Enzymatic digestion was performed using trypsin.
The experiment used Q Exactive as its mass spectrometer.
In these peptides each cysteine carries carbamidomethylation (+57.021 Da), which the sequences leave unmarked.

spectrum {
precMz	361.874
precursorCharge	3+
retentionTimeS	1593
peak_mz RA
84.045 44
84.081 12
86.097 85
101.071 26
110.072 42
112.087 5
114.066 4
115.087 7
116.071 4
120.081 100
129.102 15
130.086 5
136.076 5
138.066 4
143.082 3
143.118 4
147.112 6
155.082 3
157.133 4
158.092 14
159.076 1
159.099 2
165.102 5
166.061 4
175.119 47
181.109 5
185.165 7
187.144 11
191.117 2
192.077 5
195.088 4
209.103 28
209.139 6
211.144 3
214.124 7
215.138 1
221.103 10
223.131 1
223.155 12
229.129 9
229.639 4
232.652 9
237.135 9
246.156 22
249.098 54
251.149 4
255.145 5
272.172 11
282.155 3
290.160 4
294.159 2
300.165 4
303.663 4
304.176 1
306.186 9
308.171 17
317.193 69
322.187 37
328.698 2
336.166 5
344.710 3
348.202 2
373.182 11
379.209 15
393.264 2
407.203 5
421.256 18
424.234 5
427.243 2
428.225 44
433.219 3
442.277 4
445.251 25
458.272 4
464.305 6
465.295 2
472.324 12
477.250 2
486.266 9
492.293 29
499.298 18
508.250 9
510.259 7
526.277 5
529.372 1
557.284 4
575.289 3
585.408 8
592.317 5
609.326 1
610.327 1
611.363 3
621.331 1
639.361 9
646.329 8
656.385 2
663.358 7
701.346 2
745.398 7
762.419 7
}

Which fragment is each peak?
{"y1": 175.119, "y2": 246.156, "y3": 317.193, "y3(2+)": 159.099, "y4": 445.251, "y4(2+)": 223.131, "y5": 592.317, "y6": 663.358, "y7": 762.419, "b3": 322.187, "b4": 421.256, "b5": 492.293, "b6": 639.361, "y1-NH3": 158.092, "y2-NH3": 229.129, "y3-NH3": 300.165, "y4-H2O": 427.243, "y4-NH3": 428.225, "y5-NH3": 575.289, "y6-NH3": 646.329, "y7-NH3": 745.398, "y9-NH3(2+)": 477.250, "b3-H2O": 304.176, "a2": 157.133, "a4": 393.264, "a6": 611.363, "int(AA-CO)": 115.087, "int(AA)": 143.082, "int(AH-CO)": 181.109, "int(AH)": 209.103, "int(HV-CO)": 209.139, "int(HV)": 237.135, "int(AHV)": 308.171, "int(AHVA)": 379.209, "imm Q-NH3": 84.045, "imm L/I": 86.097, "imm Q": 101.071, "imm H": 110.072, "imm R-NH3": 112.087, "imm F": 120.081}

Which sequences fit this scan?
1) IAHVAFQAAR: 99%

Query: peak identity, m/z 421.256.
Peak at m/z 421.256, assigned b4: the first 4 residues (IAHV), charge 1+.

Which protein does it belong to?
3-isopropylmalate dehydrogenase (leuB, A0AAP4RM44, Burkholderia cepacia), residues 170 to 179; it is shared, with other genes numbering 1.

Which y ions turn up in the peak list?
y1, y2, y3, y4, y5, y6 and y7.